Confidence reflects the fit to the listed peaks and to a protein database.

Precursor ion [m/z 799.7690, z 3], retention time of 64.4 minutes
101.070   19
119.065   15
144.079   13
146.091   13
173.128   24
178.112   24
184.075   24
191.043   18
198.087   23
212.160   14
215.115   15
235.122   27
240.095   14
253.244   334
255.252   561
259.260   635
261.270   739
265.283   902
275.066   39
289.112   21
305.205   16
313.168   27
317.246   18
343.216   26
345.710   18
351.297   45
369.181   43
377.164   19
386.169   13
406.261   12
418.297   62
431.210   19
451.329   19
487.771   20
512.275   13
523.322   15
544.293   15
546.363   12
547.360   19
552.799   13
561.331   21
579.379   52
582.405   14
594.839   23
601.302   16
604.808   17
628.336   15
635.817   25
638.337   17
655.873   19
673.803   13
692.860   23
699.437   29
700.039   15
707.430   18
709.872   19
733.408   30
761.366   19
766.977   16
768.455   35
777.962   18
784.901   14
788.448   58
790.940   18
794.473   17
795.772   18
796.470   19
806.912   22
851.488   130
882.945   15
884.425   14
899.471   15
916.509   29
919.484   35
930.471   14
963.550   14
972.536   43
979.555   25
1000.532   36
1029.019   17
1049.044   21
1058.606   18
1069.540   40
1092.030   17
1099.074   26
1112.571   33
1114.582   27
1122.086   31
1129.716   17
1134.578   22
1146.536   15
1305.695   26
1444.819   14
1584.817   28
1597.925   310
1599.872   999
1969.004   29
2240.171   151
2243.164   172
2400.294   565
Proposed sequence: (tmtpro)-IQQNQTSGGSLQGSQQK(tmtpro) [0.90]
Mods: a TMTpro tag on the N-terminus and a TMTpro tag on K17
Formula: C87[13C]14H171N27[15N]4O35
Monoisotopic mass: 2396.2905 Da
Intensity explained: 7%
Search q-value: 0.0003
Taxon: Cricetulus griseus
Observed mass: 2396.285 Da
Cleavage: one end was not made by the enzyme
Residues the ladder does not order: Q3-N4, T6-S10, Q16-K17
Assigned peaks: [(579.379, "y2"), (707.430, "y3"), (794.473, "y4"), (851.488, "y5"), (979.555, "y6"), (418.297, "b1"), (546.363, "b2"), (788.448, "b4"), (916.509, "b5"), (1305.695, "b10"), (345.710, "y3-NH3^2+"), (1000.532, "b6-NH3"), (101.070, "imm(Q)")]

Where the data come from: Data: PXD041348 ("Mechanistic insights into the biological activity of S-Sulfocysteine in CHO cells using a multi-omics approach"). The sample was obtained from Cricetulus griseus. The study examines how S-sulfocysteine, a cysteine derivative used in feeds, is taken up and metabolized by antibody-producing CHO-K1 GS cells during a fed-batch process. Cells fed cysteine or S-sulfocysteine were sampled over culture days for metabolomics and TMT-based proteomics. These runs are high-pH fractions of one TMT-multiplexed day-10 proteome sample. Recorded for this sample: run type: fraction series; strain: CHO-K1 GS; material: cells; extract: tryptic peptides, high pH reversed-phase fraction; fraction: fraction 3. The proteins had been digested by trypsin. Mass spectrometer used: timsTOF Pro.